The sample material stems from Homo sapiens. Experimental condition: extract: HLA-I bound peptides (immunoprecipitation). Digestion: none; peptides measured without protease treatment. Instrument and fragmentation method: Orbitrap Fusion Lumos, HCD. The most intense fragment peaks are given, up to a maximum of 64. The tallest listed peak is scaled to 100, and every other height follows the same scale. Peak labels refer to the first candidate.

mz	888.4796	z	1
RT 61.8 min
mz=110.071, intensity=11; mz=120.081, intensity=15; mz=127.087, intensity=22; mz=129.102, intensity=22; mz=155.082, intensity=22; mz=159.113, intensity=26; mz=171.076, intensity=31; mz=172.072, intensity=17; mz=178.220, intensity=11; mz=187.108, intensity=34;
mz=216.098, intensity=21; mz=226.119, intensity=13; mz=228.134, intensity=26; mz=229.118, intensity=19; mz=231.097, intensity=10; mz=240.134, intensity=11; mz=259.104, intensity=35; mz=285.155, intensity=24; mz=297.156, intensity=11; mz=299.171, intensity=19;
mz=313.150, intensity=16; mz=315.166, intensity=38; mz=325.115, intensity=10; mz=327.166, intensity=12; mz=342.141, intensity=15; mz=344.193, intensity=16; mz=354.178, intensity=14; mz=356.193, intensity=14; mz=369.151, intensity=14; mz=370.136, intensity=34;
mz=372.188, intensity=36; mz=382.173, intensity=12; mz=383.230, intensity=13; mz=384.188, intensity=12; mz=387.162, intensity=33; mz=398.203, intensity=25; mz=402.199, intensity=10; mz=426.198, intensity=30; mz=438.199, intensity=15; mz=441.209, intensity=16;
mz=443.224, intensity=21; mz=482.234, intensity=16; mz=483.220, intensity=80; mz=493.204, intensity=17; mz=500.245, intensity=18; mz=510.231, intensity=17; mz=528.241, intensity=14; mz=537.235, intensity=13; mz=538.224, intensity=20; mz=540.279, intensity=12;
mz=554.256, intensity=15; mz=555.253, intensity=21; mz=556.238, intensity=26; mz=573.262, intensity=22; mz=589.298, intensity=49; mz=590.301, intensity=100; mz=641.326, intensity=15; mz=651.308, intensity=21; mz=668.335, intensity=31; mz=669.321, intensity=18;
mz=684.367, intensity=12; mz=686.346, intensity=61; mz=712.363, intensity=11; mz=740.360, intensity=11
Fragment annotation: 686.346 is b7 | 315.166 is b3 | 372.188 is VQSG internal | 259.104 is SGN internal | 187.108 is b2 | 387.162 is QSGN internal | 668.335 is b7-H2O | 556.238 is b6-NH3 | 159.113 is a2 | 285.155 is GNL internal | 573.262 is b6 | 555.253 is b6-H2O | 299.171 is NLA internal | 669.321 is b7-NH3 | 441.209 is b5-H2O | 356.193 is GNLA internal | 684.367 is y7-H2O | 384.188 is b4-H2O | 740.360 is b8-NH3 | 402.199 is b4
Best candidate: SVQSGNLAL (prob. 99%)
Modified residues: none
Molecular formula: C37H65N11O14
Precursor mass error: +1.2 ppm
Share of listed intensity explained: 35%
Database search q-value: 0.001
Protein match: Polypyrimidine tract-binding protein 1 (PTBP1, P26599)
Precursor neutral mass: 887.472 Da
Residues the ladder does not order: S1-V2, G5-N6, A8-L9